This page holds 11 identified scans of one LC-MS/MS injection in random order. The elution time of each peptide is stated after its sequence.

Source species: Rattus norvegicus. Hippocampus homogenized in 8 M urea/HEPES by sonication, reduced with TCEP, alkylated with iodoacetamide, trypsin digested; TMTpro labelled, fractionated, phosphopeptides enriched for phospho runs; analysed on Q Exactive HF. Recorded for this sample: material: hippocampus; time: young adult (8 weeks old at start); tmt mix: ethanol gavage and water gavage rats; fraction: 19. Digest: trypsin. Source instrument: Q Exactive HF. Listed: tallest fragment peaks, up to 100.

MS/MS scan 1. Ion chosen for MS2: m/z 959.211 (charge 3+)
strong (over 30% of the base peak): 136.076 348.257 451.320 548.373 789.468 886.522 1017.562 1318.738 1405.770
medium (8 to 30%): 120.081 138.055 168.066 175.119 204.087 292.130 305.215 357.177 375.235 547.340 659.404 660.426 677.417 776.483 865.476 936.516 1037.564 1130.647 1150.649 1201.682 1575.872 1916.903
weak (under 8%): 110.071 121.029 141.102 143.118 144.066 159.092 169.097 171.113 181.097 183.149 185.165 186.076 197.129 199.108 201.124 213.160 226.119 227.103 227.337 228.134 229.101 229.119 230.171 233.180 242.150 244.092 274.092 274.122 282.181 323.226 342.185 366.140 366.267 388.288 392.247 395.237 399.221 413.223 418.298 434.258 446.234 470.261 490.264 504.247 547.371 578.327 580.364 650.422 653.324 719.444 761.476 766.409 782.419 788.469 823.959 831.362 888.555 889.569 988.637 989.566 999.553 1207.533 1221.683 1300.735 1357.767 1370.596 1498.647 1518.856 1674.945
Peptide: [+304.2071]-ELLEPMLAVGLSPALTAVLYDLSR 99%
Fragment annotation:
* 136.076 = immonium Y
* 141.102 = PA-CO internal
* 143.118 = AV-CO internal
* 169.097 = PA internal
* 171.113 = AV internal
* 175.119 = y1
* 185.165 = VL-CO internal
* 199.108 = EP-CO internal
* 201.124 = LS internal
* 213.160 = VL internal
* 227.103 = EP internal
* 228.134 = AVG internal
* 229.101 = PM internal
* 229.119 = DL internal
* 282.181 = PAL internal
* 305.215 = intact tag
* 342.185 = PML internal
* 375.235 = y3
* 413.223 = PMLA internal
* 434.258 = b1
* 490.264 = y4
* 547.340 = b2
* 653.324 = y5
* 660.426 = b3
* 761.476 = a4
* 766.409 = y6
* 789.468 = b4
* 865.476 = y7
* 886.522 = b5
* 936.516 = y8
* 989.566 = a6
* 999.553 = b6-H2O
* 1017.562 = b6
* 1037.564 = y9
* 1130.647 = b7
* 1150.649 = y10
* 1201.682 = b8
* 1221.683 = y11
* 1318.738 = y12
* 1357.767 = b10
* 1405.770 = y13
* 1518.856 = y14
* 1575.872 = y15
* 1674.945 = y16
RT: 107.9 min

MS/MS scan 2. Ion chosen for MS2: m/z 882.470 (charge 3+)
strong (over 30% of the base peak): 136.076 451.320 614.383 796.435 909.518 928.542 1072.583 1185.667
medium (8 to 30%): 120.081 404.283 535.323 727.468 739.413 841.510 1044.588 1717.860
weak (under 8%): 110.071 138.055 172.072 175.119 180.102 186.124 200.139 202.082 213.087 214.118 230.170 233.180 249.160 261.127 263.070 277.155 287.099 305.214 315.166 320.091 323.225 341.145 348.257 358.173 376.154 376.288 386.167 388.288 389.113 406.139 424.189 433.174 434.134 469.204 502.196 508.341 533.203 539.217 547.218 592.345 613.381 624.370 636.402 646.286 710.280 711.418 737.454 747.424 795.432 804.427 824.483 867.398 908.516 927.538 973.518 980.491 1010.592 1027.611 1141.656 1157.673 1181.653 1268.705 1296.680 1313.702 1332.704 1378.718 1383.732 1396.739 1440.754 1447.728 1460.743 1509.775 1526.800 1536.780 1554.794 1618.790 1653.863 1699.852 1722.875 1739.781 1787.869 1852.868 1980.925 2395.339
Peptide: [+304.2071]-VMGFGLYLM[+15.9949]DGNVSNIYK[+304.2071] 99%
Fragment annotation:
* 120.081 = immonium F
* 136.076 = immonium Y
* 172.072 = GN internal
* 186.124 = NV-CO internal
* 202.082 = SN internal
* 214.118 = NV internal
* 249.160 = LY-CO internal
* 261.127 = LM[+15.9949] internal
* 263.070 = M[+15.9949]D internal
* 277.155 = LY internal
* 287.099 = DGN internal
* 305.214 = intact tag
* 315.166 = SNI internal
* 320.091 = M[+15.9949]DG internal
* 358.173 = GNVS internal
* 376.154 = LM[+15.9949]D internal
* 376.288 = a1
* 386.167 = DGNV internal
* 404.283 = b1
* 424.189 = YLM[+15.9949] internal
* 433.174 = LM[+15.9949]DG internal
* 434.134 = M[+15.9949]DGN internal
* 451.320 = y1
* 535.323 = b2
* 539.217 = YLM[+15.9949]D internal
* 592.345 = b3
* 614.383 = y2
* 711.418 = a4
* 727.468 = y3
* 739.413 = b4
* 796.435 = b5
* 824.483 = y4-NH3
* 841.510 = y4
* 909.518 = b6
* 928.542 = y5
* 1010.592 = y6-NH3
* 1027.611 = y6
* 1044.588 = a7
* 1072.583 = b7
* 1141.656 = y7
* 1157.673 = a8
* 1181.653 = y8-NH3
* 1185.667 = b8
* 1268.705 = b9-CH4SO
* 1296.680 = y9-NH3
* 1313.702 = y9
* 1332.704 = b9
* 1383.732 = b10-CH4SO
* 1396.739 = y10-CH4SO
* 1440.754 = b11-CH4SO
* 1447.728 = b10
* 1460.743 = y10
* 1554.794 = b12-CH4SO
* 1618.790 = b12
* 1653.863 = b13-CH4SO
* 1699.852 = b13-H2O
* 1717.860 = b13
* 1787.869 = b14-NH3
RT: 95.0 min

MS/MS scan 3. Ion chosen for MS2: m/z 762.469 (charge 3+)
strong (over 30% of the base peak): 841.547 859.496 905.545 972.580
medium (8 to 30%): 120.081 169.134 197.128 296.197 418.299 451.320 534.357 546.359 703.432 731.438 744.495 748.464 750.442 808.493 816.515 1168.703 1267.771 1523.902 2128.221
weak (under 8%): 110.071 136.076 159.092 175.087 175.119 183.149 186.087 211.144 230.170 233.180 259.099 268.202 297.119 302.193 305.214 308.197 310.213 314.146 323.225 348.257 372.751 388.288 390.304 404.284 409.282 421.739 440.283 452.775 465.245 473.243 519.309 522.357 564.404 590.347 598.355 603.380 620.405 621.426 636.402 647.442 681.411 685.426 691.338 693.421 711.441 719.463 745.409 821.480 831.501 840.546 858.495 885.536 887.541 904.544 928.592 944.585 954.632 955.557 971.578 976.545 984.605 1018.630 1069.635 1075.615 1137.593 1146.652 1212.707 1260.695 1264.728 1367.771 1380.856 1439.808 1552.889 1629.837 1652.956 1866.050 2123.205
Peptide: [+304.2071]-LQGQQLPVVLPPIM[+15.9949]K[+304.2071] 99%
Fragment annotation:
* 169.134 = PV-CO internal
* 183.149 = LP-CO internal
* 186.087 = QG internal
* 197.128 = PV internal
* 211.144 = LP internal
* 296.197 = PVV internal
* 305.214 = intact tag
* 308.197 = LPP internal
* 310.213 = LPV internal
* 314.146 = QGQ internal
* 390.304 = a1
* 409.282 = LPVV internal
* 418.299 = b1
* 451.320 = y1
* 534.357 = y2-CH4SO
* 546.359 = b2
* 598.355 = y2
* 603.380 = b3
* 647.442 = y3-CH4SO
* 711.441 = y3
* 731.438 = b4
* 744.495 = y4-CH4SO
* 808.493 = y4
* 831.501 = a5
* 841.547 = y5-CH4SO
* 859.496 = b5
* 905.545 = y5
* 944.585 = a6
* 954.632 = y6-CH4SO
* 955.557 = b6-NH3
* 972.580 = b6
* 1018.630 = y6
* 1069.635 = b7
* 1168.703 = b8
* 1267.771 = b9
* 1380.856 = b10
RT: 89.8 min

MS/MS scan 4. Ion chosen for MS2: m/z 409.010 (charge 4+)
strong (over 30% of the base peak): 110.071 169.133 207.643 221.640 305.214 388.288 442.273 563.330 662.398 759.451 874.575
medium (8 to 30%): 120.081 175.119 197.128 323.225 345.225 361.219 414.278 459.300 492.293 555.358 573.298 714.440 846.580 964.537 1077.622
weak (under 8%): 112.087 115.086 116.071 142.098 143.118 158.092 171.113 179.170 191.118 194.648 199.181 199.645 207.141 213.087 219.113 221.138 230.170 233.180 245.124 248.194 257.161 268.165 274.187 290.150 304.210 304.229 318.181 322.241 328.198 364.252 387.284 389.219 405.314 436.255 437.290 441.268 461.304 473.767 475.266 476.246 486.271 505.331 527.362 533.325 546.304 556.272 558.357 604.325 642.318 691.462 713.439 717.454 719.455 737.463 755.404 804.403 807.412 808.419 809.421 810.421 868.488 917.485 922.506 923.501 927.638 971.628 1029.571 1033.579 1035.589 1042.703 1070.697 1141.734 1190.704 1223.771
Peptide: [+304.2071]-HK[+304.2071]PVAFAVR 99%
Fragment annotation:
* 110.071 = immonium H
* 112.087 = immonium R-NH3
* 120.081 = immonium F
* 143.118 = VA-CO internal
* 158.092 = y1-NH3
* 169.133 = PV-CO internal
* 171.113 = VA internal
* 175.119 = y1
* 191.118 = AF-CO internal
* 197.128 = PV internal
* 219.113 = AF internal
* 221.640 = b1++
* 257.161 = y2-NH3
* 268.165 = PVA internal
* 274.187 = y2
* 290.150 = AFA internal
* 305.214 = intact tag
* 318.181 = VAF internal
* 328.198 = y3-NH3
* 345.225 = y3
* 389.219 = VAFA internal
* 414.278 = a1
* 442.273 = b1
* 475.266 = y4-NH3
* 486.271 = PVAFA internal
* 492.293 = y4
* 546.304 = y5-NH3
* 563.330 = y5
* 662.398 = y6
* 759.451 = y7
* 846.580 = a2
* 874.575 = b2
* 971.628 = b3
* 1042.703 = a4
* 1070.697 = b4
* 1141.734 = b5
RT: 35.0 min

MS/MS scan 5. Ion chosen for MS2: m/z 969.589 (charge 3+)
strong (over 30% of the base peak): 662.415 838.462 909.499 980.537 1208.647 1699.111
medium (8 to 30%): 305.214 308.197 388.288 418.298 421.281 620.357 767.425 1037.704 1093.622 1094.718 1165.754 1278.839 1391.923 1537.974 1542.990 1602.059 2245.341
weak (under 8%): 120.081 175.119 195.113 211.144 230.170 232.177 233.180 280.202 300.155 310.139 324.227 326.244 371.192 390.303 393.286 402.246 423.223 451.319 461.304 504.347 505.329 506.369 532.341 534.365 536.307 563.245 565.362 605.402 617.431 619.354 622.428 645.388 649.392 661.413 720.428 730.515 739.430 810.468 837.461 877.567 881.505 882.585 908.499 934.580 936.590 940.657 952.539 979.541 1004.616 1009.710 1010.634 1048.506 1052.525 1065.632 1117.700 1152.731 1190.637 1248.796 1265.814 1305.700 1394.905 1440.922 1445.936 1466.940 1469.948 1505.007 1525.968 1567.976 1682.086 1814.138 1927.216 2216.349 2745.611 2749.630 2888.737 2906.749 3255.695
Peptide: [+304.2071]-LSDFAAALDPPLLIAK[+304.2071]PNK[+304.2071] 99%
Fragment annotation:
* 120.081 = immonium F
* 195.113 = PP internal
* 211.144 = PL internal
* 300.155 = ALD internal
* 305.214 = intact tag
* 308.197 = PPL internal
* 310.139 = DPP internal
* 324.227 = PLL internal
* 371.192 = AALD internal
* 390.303 = a1
* 418.298 = b1
* 421.281 = PPLL internal
* 423.223 = LDPP internal
* 451.319 = y1
* 504.347 = AK[+304.2071] internal
* 505.329 = b2
* 534.365 = PPLLI internal
* 565.362 = y2
* 605.402 = PPLLIA internal
* 617.431 = IAK[+304.2071] internal
* 620.357 = b3
* 645.388 = y3-NH3
* 662.415 = y3
* 730.515 = LIAK[+304.2071] internal
* 739.430 = a4
* 767.425 = b4
* 810.468 = a5
* 838.462 = b5
* 881.505 = a6
* 909.499 = b6
* 940.657 = PLLIAK[+304.2071] internal
* 952.539 = a7
* 980.537 = b7
* 1065.632 = a8
* 1093.622 = b8
* 1094.718 = y4
* 1165.754 = y5
* 1190.637 = b9-H2O
* 1208.647 = b9
* 1278.839 = y6
* 1305.700 = b10
* 1391.923 = y7
* 1505.007 = y8
* 1602.059 = y9
* 1682.086 = y10-NH3
* 1699.111 = y10
* 1814.138 = y11
* 1927.216 = y12
* 2245.341 = b16
* 2906.749 = parent
RT: 95.5 min

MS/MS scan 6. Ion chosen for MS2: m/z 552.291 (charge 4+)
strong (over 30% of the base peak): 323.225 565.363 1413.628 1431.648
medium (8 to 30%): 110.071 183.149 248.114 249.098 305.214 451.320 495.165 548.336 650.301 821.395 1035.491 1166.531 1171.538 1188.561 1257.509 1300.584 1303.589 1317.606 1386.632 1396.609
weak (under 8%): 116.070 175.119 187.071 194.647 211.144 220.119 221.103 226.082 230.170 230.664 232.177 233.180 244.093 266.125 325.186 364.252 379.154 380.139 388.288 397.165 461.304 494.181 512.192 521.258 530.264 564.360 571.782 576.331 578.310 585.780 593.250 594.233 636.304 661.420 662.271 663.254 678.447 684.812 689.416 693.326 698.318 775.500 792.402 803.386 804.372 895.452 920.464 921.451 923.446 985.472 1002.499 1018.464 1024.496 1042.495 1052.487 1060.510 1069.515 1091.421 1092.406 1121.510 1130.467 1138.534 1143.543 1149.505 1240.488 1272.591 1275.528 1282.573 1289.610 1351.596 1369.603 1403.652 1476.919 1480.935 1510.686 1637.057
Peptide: [+304.2071]-QHMDVSGEENPLNK[+304.2071] 99%
Fragment annotation:
* 110.071 = immonium H
* 183.149 = PL-CO internal
* 187.071 = GE internal
* 211.144 = PL internal
* 226.082 = EN-H2O internal
* 244.093 = EN internal
* 305.214 = intact tag
* 325.186 = NPL internal
* 451.320 = y1
* 521.258 = b7-H2O++
* 530.264 = b7++
* 548.336 = y2-NH3
* 565.363 = y2
* 585.780 = b8-H2O++
* 650.301 = b9-H2O++
* 661.420 = y3-NH3
* 678.447 = y3
* 775.500 = y4
* 821.395 = b12++
* 985.472 = b6-NH3
* 1002.499 = b6
* 1042.495 = b7-NH3
* 1171.538 = b8-NH3
* 1188.561 = b8
* 1289.610 = a9
* 1300.584 = b9-NH3
* 1317.606 = b9
* 1403.652 = a10
* 1413.628 = b10-H2O
* 1431.648 = b10
* 1510.686 = b11-H2O
RT: 37.4 min

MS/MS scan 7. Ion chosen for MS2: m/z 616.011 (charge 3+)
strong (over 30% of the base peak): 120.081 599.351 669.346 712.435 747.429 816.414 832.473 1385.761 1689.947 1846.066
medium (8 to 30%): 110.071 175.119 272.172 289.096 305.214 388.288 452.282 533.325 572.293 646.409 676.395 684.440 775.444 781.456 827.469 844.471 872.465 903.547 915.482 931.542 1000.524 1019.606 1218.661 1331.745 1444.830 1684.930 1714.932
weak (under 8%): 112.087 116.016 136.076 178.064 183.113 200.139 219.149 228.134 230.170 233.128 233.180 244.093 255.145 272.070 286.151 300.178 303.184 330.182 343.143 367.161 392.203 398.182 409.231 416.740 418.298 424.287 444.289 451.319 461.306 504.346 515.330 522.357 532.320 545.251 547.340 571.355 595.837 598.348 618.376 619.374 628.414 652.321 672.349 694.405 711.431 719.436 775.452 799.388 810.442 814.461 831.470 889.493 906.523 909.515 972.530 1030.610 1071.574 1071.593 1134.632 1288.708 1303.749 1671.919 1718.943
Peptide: [+304.2071]-LDLEGVVFPYHPR 99%
Fragment annotation:
* 110.071 = immonium H
* 112.087 = immonium R-NH3
* 120.081 = immonium F
* 136.076 = immonium Y
* 175.119 = y1
* 255.145 = y2-NH3
* 272.172 = y2
* 305.214 = intact tag
* 392.203 = y3-NH3
* 398.182 = PYH internal
* 409.231 = y3
* 418.298 = b1
* 533.325 = b2
* 545.251 = FPYH internal
* 572.293 = y4
* 646.409 = b3
* 652.321 = y5-NH3
* 669.346 = y5
* 775.452 = b4
* 799.388 = y6-NH3
* 814.461 = b5-H2O
* 816.414 = y6
* 832.473 = b5
* 903.547 = a6
* 915.482 = y7
* 931.542 = b6
* 1030.610 = b7
* 1071.574 = y9
* 1671.919 = b12
Probably co-isolated: [+304.2071]-RPPGDIMFLLVQR/3 at m/z 616.03, with y4 515.330, y5 628.414, b5 827.469, y7 906.523, y8 1019.606, b7 1071.593, y9 1134.632, b8 1218.661, y11 1288.708, b9 1331.745, y12 1385.761, b10 1444.830
RT: 81.0 min

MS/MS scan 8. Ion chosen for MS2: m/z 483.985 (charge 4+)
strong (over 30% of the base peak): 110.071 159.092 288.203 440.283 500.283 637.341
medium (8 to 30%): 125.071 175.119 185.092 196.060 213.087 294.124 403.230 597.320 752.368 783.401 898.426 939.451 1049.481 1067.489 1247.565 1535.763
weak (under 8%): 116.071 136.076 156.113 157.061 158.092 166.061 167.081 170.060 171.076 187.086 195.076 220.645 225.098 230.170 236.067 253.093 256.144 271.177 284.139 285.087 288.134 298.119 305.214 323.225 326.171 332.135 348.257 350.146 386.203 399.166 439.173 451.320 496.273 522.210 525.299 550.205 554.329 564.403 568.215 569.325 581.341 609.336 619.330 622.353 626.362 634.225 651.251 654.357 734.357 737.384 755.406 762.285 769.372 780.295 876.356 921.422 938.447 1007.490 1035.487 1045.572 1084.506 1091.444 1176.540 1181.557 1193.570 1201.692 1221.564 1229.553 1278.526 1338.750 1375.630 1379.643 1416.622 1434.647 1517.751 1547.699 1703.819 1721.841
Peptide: [+304.2071]-DPWYEWDHPDLR 99%
Fragment annotation:
* 110.071 = immonium H
* 136.076 = immonium Y
* 158.092 = y1-NH3
* 159.092 = immonium W
* 175.119 = y1
* 185.092 = PD-CO internal
* 213.087 = PD internal
* 225.098 = DH-CO internal
* 253.093 = DH internal
* 256.144 = PW-CO internal
* 271.177 = y2-NH3
* 284.139 = PW internal
* 288.203 = y2
* 305.214 = intact tag
* 326.171 = PDL internal
* 350.146 = DHP internal
* 386.203 = y3-NH3
* 403.230 = y3
* 439.173 = WDH internal
* 500.283 = y4
* 568.215 = EWDH internal
* 619.330 = y5-H2O
* 637.341 = y5
* 734.357 = y6-H2O
* 752.368 = y6
* 921.422 = y7-NH3
* 938.447 = y7
* 1049.481 = y8-H2O
* 1067.489 = y8
* 1181.557 = b6
* 1416.622 = y10
RT: 59.6 min

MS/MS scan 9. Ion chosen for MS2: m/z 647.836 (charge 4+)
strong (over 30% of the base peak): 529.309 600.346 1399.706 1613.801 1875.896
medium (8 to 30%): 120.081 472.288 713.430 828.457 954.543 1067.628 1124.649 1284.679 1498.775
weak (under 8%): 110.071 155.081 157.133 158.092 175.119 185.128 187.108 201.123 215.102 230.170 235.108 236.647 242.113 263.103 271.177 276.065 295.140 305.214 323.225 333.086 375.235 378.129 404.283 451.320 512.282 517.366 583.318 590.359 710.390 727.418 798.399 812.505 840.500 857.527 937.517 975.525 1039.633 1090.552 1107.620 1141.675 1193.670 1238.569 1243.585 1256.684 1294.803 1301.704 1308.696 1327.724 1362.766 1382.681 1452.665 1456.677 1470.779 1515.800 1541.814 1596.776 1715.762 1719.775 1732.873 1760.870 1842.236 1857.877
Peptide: [+304.2071]-REHINLGC[+57.0215]DVDFDIAGPSIR 99%
Fragment annotation:
* 110.071 = immonium H
* 120.081 = immonium F
* 155.081 = GP internal
* 157.133 = IA-CO internal
* 158.092 = y1-NH3
* 175.119 = y1
* 185.128 = IA internal
* 187.108 = DV-CO internal
* 201.123 = SI internal
* 215.102 = DV internal
* 235.108 = DF-CO internal
* 236.647 = y4++
* 242.113 = GPS internal
* 263.103 = DF internal
* 271.177 = y2-NH3
* 276.065 = C[+57.0215]D internal
* 305.214 = intact tag
* 333.086 = GC[+57.0215]D internal
* 375.235 = y3
* 378.129 = DFD internal
* 472.288 = y4
* 512.282 = y5-NH3
* 529.309 = y5
* 583.318 = y6-NH3
* 590.359 = b2
* 600.346 = y6
* 710.390 = b3-NH3
* 713.430 = y7
* 727.418 = b3
* 798.399 = b11-H2O++
* 812.505 = a4
* 828.457 = y8
* 840.500 = b4
* 937.517 = b5-NH3
* 954.543 = b5
* 975.525 = y9
* 1039.633 = a6
* 1067.628 = b6
* 1090.552 = y10
* 1107.620 = b7-NH3
* 1124.649 = b7
* 1256.684 = a8
* 1284.679 = b8
* 1382.681 = b9-NH3
* 1399.706 = b9
* 1470.779 = a10
* 1498.775 = b10
* 1596.776 = b11-NH3
* 1613.801 = b11
* 1732.873 = a12
* 1760.870 = b12
* 1857.877 = b13-H2O
* 1875.896 = b13
RT: 64.9 min

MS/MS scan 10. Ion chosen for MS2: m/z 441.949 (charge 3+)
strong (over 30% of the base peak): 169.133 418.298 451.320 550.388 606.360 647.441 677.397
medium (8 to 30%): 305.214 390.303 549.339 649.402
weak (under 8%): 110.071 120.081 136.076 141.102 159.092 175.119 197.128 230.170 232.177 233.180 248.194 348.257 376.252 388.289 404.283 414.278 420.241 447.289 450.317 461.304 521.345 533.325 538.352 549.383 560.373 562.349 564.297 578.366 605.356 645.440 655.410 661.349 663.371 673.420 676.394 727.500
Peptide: [+304.2071]-LMGAPVK[+304.2071] 99%
Fragment annotation:
* 169.133 = PV-CO internal
* 197.128 = PV internal
* 305.214 = intact tag
* 390.303 = a1
* 418.298 = b1
* 451.320 = y1
* 521.345 = a2
* 549.339 = b2
* 550.388 = y2
* 578.366 = a3
* 606.360 = b3
* 647.441 = y3
* 649.402 = a4
* 677.397 = b4
RT: 58.5 min

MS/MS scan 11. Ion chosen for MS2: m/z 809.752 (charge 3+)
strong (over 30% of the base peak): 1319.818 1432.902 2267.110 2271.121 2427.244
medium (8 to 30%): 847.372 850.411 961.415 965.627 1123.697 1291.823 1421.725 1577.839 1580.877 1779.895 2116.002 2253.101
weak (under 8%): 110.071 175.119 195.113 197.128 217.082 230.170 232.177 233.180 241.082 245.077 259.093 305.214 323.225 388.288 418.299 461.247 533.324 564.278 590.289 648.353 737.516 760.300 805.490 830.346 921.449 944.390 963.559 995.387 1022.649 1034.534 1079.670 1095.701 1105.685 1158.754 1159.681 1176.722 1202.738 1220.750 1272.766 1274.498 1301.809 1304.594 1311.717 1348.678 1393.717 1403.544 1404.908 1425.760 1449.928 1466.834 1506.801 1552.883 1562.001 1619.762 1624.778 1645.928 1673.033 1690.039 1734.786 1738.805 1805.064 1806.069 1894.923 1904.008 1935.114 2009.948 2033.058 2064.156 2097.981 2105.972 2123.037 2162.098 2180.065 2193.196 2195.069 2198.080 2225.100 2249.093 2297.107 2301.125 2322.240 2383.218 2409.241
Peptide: [+304.2071]-LDDSDALK[+304.2071]NPC[+57.0215]EGTGAR 99%
Fragment annotation:
* 175.119 = y1
* 305.214 = intact tag
* 418.299 = b1
* 461.247 = y5
* 533.324 = b2
* 590.289 = y6
* 648.353 = b3
* 830.346 = y8-NH3
* 847.372 = y8
* 850.411 = b5
* 921.449 = b6
* 944.390 = y9-NH3
* 961.415 = y9
* 1034.534 = b7
* 1393.717 = y10
* 1466.834 = b8
* 1506.801 = y11
* 1552.883 = a9
* 1577.839 = y12
* 1580.877 = b9
* 1779.895 = y14
* 1894.923 = y15
* 2009.948 = y16
* 2427.244 = parent
RT: 48.3 min